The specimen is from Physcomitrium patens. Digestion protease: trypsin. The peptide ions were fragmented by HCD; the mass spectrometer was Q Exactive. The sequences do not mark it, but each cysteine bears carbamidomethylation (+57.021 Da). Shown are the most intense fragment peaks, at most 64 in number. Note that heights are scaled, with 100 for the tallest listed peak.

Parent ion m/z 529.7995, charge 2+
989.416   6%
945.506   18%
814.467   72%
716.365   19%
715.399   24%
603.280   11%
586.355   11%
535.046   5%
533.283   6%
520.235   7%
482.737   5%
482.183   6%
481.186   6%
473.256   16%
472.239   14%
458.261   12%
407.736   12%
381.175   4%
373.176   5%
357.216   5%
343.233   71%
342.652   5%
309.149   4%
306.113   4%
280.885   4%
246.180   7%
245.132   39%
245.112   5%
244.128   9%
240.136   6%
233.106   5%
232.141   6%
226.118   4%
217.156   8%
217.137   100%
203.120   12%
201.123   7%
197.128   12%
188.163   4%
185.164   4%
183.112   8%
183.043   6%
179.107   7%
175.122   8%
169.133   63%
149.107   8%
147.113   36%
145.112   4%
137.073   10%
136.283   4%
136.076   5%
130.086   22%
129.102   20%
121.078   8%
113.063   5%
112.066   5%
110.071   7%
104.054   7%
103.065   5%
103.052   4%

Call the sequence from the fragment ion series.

Charge 2+ and m/z 529.7995 put the neutral mass of the precursor at 1057.584 Da.

The y series goes from the C-terminus, and its starting value is water plus a proton (19.018):
y1 147.113: +128.095 = K
y2 246.180: +99.067 = V
y3 343.233: +97.053 = P
y4 458.261: +115.028 = D
y5 586.355: +128.094 = K
y6 715.399: +129.044 = E
y7 814.467: +99.068 = V
y8 945.506: +131.039 = M
Gap from the last y ion to MH+: 113.09 = L/I

b ladder from the N-terminus, baseline proton = 1.007:
b2 245.132: +244.125 = possibly F + P, or L/I + M
b? 716.365: +471.233 = unidentified residues
What remains between the final b ion and the whole peptide (MH+, less water)? 324.22 = unidentified residues

Spectrum assigned to IMVEKDPVK (calc. 1057.584 Da). The ladders do not distinguish L from I.

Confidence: 0.99
Peak labels: 104.05 (M immonium), 129.10 (y1-18), 130.09 (y1-17), 147.11 (y1), 169.13 (internal-PV-28), 197.13 (internal-PV), 217.14 (a2), 244.13 (internal-KD), 245.13 (b2), 246.18 (y2), 343.23 (y3), 407.74 (y7^2), 458.26 (y4), 472.24 (internal-VEKD), 473.26 (y8^2), 586.36 (y5), 715.40 (y6), 716.37 (b6), 814.47 (y7), 945.51 (y8)